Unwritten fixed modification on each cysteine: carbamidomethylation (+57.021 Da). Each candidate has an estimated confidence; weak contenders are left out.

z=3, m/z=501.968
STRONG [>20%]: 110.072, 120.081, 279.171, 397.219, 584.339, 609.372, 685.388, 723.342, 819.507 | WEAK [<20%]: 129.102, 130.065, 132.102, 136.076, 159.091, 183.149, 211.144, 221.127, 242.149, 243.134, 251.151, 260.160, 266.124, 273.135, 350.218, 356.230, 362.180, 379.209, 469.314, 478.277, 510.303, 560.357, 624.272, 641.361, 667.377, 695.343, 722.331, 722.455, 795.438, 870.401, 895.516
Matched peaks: imm. H = 110.072, b3-H2O++ = 120.081, y1 = 132.102, int(PL-CO) = 183.149, int(PL) = 211.144, y2-H2O = 242.149, y2-NH3 = 243.134, int(IH) = 251.151, y2 = 260.160, int(HQ) = 266.124, int(VIH) = 350.218, b4 = 356.230, y3-H2O = 379.209, y3 = 397.219, b5 = 469.314, int(VIHQ) = 478.277, y4 = 510.303, int(PLVIH) = 560.357, b6 = 584.339, y5 = 609.372, b7-H2O = 667.377, b7 = 685.388, y6 = 722.455, y7 = 819.507, b9 = 895.516
Proposed sequence: KAGVIDTPLVIHQL (almost certain)
Chemical formula: C69H118N18O19; Share of listed intensity explained: 74%; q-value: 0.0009; Protein match: Myosin motor domain-containing protein (NEMVEDRAFT_v1g4553, A7RUF9); Location: 149-162; Neutral mass: 1502.882 Da; Stretches of unproven order: K1-V4

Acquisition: Sample species: Nematostella vectensis. Proteins were digested with trypsin. The measurements were made on Q Exactive. Fragment peaks have been charge-reduced to 1+ wherever their charge could be determined.